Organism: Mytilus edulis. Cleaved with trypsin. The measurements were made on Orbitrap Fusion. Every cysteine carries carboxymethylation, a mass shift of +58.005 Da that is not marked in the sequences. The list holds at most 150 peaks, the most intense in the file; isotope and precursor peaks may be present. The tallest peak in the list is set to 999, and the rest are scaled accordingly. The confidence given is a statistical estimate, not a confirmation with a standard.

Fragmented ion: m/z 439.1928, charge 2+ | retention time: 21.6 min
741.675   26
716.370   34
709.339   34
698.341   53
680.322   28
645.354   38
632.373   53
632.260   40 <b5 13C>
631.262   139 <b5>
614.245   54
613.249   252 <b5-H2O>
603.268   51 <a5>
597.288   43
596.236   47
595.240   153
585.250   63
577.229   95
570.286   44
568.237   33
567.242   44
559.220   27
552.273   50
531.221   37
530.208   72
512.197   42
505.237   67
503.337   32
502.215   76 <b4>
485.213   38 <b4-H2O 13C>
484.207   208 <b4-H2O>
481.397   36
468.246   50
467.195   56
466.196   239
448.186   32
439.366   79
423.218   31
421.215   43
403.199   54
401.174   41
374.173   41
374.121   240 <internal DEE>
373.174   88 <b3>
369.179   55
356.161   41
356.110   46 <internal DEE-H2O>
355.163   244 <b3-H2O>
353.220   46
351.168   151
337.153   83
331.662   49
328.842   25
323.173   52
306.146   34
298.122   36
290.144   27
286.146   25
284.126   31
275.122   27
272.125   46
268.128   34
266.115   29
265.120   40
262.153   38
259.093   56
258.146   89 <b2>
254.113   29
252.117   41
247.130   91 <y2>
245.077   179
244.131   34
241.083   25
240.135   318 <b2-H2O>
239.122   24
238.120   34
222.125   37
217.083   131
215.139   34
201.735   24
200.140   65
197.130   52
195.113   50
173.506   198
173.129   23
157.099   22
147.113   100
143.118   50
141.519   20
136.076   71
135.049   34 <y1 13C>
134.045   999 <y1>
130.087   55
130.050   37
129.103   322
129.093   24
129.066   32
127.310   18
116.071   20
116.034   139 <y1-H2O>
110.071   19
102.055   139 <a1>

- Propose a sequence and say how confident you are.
  1) EKDEEID - 95%

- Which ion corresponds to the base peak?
  The ion y1 gives the peak at m/z 134.045; it corresponds to the last residue (D), charge 1+.

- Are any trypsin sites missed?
  1 missed, following K2.

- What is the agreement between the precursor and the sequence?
  Compared with the calculated m/z (439.1929), the error amounts to -0.2 ppm.